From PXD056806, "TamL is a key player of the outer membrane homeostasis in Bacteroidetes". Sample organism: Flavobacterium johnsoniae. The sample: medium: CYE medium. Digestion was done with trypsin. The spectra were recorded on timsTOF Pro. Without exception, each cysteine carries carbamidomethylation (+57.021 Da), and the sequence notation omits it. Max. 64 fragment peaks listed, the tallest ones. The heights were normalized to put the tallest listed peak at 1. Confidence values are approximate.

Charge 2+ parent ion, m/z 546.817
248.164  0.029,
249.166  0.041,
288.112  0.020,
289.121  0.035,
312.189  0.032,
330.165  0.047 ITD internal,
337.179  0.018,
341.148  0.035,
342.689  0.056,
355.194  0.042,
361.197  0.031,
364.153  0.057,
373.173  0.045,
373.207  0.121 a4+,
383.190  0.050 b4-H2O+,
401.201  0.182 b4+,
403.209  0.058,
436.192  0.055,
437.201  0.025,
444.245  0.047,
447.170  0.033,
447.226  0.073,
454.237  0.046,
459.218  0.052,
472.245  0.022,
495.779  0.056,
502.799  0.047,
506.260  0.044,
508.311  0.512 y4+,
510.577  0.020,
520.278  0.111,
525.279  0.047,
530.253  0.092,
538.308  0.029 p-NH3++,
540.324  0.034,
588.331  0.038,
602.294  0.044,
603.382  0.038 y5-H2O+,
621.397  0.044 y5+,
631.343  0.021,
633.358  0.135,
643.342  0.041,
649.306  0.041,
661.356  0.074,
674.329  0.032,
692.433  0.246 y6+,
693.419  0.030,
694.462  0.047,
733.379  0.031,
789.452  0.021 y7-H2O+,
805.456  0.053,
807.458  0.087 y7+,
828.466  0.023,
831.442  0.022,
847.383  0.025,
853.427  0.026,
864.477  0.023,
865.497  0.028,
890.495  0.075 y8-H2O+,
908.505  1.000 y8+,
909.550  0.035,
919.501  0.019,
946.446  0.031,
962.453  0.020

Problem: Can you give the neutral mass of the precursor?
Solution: The m/z less the proton mass (1.00728), all multiplied by 2, is 1091.619 Da.

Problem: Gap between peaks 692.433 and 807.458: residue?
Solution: The interval measures 115.025 and matches aspartate (D), residue mass 115.027.

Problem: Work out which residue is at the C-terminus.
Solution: Lysine, symbol K.

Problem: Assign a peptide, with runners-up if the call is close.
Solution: AITDAIFITK
How sure: near certain

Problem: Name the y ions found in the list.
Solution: y4, y5, y6, y7 and y8.

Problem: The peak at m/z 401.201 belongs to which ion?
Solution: The signal at m/z 401.201 corresponds to b4+, namely the first 4 residues (AITD), charge 1+.

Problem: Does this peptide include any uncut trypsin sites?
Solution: Missed cleavages: none.

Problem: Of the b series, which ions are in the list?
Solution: b4.